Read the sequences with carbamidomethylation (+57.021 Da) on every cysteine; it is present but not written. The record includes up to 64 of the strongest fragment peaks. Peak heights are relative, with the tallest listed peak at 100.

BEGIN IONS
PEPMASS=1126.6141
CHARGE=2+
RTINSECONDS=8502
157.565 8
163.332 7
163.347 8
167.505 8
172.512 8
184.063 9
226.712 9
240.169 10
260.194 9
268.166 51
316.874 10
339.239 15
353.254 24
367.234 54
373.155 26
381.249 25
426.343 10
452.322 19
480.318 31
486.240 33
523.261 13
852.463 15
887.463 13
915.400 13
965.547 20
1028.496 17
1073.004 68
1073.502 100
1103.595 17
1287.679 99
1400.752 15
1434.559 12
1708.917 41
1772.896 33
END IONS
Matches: {"IPGIVPM(+15.99)QIPSPEVFEELIK": "fairly high, 90%"}
Formula: C105H170N22O30S
Intensity explained: 61%
Bond coverage: 7 of 19
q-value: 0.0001
Protein: Retinol-binding protein 3 (RBP3, P10745)
Residues: 1011-1030
Order taken from the database: I1-G3, P6-Q8, P10-S11, P12-L18, I19-K20
Marked peaks: 260.194 -> y2+; 1103.595 -> y9+; 1287.679 -> y11+; 1400.752 -> y12+; 1772.896 -> y15+; 268.166 -> b3+; 381.249 -> b4+; 480.318 -> b5+; 852.463 -> b8+; 965.547 -> b9+; 1708.917 -> y15-CH4SO+; 240.169 -> a3+; 353.254 -> a4+; 452.322 -> a5+; 367.234 -> int(PGIV); 373.155 -> int(PM(+15.99)Q); 486.240 -> int(PM(+15.99)QI)

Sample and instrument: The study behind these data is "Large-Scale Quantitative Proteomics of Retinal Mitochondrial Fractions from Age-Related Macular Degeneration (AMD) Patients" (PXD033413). Source species: Homo sapiens. Sample conditions: material: retinal pigment epithelium, organelle-enriched fraction; clinical group: no AMD (Minnesota Grading System stage 1). Protein digestion was performed with trypsin. Recorded on Orbitrap Fusion Lumos.